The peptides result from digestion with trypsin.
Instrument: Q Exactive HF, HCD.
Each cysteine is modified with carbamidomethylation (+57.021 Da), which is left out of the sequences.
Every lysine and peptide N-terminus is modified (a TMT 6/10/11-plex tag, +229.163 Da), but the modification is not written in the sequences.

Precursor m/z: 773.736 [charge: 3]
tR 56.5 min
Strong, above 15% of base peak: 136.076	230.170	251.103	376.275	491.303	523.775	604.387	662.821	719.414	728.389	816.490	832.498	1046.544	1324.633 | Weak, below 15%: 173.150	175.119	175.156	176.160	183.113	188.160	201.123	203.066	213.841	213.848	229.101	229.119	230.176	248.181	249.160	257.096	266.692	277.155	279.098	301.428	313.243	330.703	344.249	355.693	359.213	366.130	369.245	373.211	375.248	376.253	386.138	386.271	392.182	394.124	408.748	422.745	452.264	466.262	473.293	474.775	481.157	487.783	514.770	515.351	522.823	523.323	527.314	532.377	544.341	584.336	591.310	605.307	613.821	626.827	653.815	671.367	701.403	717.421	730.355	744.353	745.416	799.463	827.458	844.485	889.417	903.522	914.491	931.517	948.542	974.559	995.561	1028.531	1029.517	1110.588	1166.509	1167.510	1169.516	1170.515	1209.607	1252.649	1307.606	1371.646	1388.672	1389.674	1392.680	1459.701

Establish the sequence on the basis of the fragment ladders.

Since the precursor at m/z 773.736 has charge 3+, its neutral mass is 2318.186 Da.

y series, C-terminal residue first, counted from water plus a proton (19.018):
y1 376.275: +357.257 = K(+229.16)
y2 491.303: +115.028 = D
y3 604.387: +113.084 = L/I
y4 719.414: +115.027 = D
y5 832.498: +113.084 = L/I
y6 995.561: +163.063 = Y
y7 1110.588: +115.027 = D
y9 1388.672: +278.084 = tentatively D + Y, or M + M(+15.99), order unknown
MH+ minus the last y ion: 930.52 = a gap of unknown composition

b ladder (N-terminus first), start = proton (1.007):
b1 386.271: +385.264 = R with the terminal +229.16
b3 544.341: +158.070 = tentatively A + S, or G + T, order unknown
b ion 745.416: +201.075 = tentatively N + S, order unknown
b ion 844.485: +99.069 = V
b ion 931.517: +87.032 = S
b ion 1046.544: +115.027 = D
b ion 1209.607: +163.063 = Y
b ion 1324.633: +115.026 = D

Putting the steps together: R(158.070 Da)(201.075 Da)VSDYDYLDLDK. This is not a full sequence. L is written for L/I.

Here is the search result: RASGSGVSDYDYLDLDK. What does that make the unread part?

Gap 158.070 -> AS (158.069)
Gap 201.075 -> GSG (201.075)
Peptide mass: 2318.180 Da (calculated).

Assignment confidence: secure, 99%
Ion assignments: imm. Y (136.076) | y1+ (376.275) | intact tag (230.170) | b9++ (523.775) | y4+ (719.414) | b11++ (662.821) | y2+ (491.303) | y3+ (604.387) | b9+ (1046.544) | b11+ (1324.633) | internal DY-CO (251.103) | b6-NH3+ (728.389) | y5+ (832.498) | a7+ (816.490) | internal DY (279.098) | b6+ (745.416) | b6++ (373.211) | b9-NH3+ (1029.517) | b7++ (422.745) | b1+ (386.271) | internal YL-CO (249.160) | internal LD-CO (201.123) | b7-NH3+ (827.458) | b9-H2O++ (514.770) | y6+ (995.561) | b8++ (466.262) | internal SD (203.066) | internal DYD (394.124) | a8+ (903.522) | b5-NH3+ (671.367) | internal LD (229.119) | b7+ (844.485) | b11-H2O++ (653.815) | internal DYL (392.182) | b11-NH3+ (1307.606) | a6+ (717.421) | y7+ (1110.588) | internal SDYD (481.157) | b4-NH3+ (584.336) | y9+ isotope (1389.674) | b10++ (605.307) | y9+ (1388.672) | b3-NH3+ (527.314) | b8+ (931.517) | b9-H2O+ (1028.531) | y4-H2O+ (701.403) | y9-NH3+ (1371.646) | y2-H2O+ (473.293) | b8-NH3+ (914.491) | b10+ (1209.607) | internal SDY (366.130) | b12++ (744.353) | internal YL (277.155) | b3+ (544.341)